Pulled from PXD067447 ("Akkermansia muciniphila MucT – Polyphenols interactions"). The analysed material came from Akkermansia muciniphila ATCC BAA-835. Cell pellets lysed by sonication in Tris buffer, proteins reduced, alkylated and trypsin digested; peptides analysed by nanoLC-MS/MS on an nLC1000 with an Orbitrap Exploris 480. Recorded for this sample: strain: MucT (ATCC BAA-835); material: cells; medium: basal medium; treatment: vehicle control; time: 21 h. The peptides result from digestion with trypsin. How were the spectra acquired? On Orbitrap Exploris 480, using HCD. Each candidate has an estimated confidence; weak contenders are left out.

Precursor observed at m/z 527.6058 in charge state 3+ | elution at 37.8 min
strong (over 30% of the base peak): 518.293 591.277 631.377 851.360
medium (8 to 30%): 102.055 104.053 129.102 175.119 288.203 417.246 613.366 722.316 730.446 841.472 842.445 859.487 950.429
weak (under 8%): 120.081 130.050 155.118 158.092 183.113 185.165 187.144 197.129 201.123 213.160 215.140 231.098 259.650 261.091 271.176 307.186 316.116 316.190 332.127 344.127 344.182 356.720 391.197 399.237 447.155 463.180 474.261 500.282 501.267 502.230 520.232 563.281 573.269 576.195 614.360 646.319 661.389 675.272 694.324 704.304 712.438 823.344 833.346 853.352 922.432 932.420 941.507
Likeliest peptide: KFDEAMEVLTELR [99%]
Chemical formula: C69H113N17O23S
Mass error: +2.5 ppm
Cleavages seen: 9 of 12
Source protein: Uncharacterized protein (Amuc_1473, B2UL22)
Protein positions: 337-349
Taxon: Akkermansia muciniphila
Neutral mass: 1579.796 Da
Fragment matches: imm(E) 102.055; imm(M) 104.053; imm(F) 120.081; y1-NH3 158.092; y1 175.119; int(VL-CO) 185.165; int(LT-CO) 187.144; int(LT-H2O) 197.129; int(VL) 213.160; int(LT) 215.140; int(TE) 231.098; y4^2+ 259.650; int(ME) 261.091; y2-NH3 271.176; y2 288.203; y5-H2O^2+ 307.186; int(DEA) 316.116; y5^2+ 316.190; int(EAM) 332.127; int(LTE) 344.182; y6-H2O^2+ 356.720; b3 391.197; y3-H2O 399.237; y3 417.246; int(DEAM) 447.155; int(FDEA) 463.180; y4-H2O 500.282; y4-NH3 501.267; b4-H2O 502.230; y4 518.293; a5 563.281; b5-H2O 573.269; b5 591.277; y5-H2O 613.366; y5 631.377; a6 694.324; b6-H2O 704.304; y6-H2O 712.438; b6 722.316; y6 730.446; b7-H2O 833.346; y7-H2O 841.472; b7 851.360; y7 859.487; a8 922.432; b8-H2O 932.420; b8 950.429